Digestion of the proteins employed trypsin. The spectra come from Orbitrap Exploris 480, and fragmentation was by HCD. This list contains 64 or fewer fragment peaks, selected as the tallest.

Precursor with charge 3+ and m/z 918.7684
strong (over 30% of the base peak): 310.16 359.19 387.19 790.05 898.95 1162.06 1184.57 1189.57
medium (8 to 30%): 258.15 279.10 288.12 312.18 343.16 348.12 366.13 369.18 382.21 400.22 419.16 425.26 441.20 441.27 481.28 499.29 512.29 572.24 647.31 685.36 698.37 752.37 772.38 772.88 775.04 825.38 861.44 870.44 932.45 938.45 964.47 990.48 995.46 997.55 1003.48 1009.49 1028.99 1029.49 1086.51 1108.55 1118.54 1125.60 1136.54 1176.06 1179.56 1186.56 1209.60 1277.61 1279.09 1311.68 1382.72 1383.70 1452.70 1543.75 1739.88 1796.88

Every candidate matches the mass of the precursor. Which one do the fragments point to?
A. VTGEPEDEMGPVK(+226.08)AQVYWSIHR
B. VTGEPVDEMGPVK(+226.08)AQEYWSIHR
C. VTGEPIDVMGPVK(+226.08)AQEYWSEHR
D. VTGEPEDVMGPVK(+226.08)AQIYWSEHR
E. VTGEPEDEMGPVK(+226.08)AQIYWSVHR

Best fit: B
Matches (b and y ions) = 9 for A, 21 for B, 5 for C, 15 for D and 5 for E.

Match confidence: 0.90
Interpreted peaks: 258.15 b3, 288.12 internal TGE, 312.18 y2, 359.19 a4, 369.18 b4-H2O, 387.19 b4, 425.26 y3, 441.20 internal EPVD, 512.29 y4, 572.24 internal PVDEM, 698.37 y5, 772.38 y10^2, 772.88 y10^2 13C, 861.44 y6, 870.44 y12^2, 898.95 y13^2, 964.47 y14^2, 990.48 y7, 1028.99 y15^2, 1029.49 y15^2 13C, 1086.51 y16^2, 1118.54 y8, 1176.06 y18-NH3^2, 1184.57 y18^2, 1189.57 y9, 1277.61 y20^2, 1543.75 y10, 1739.88 y12, 1796.88 y13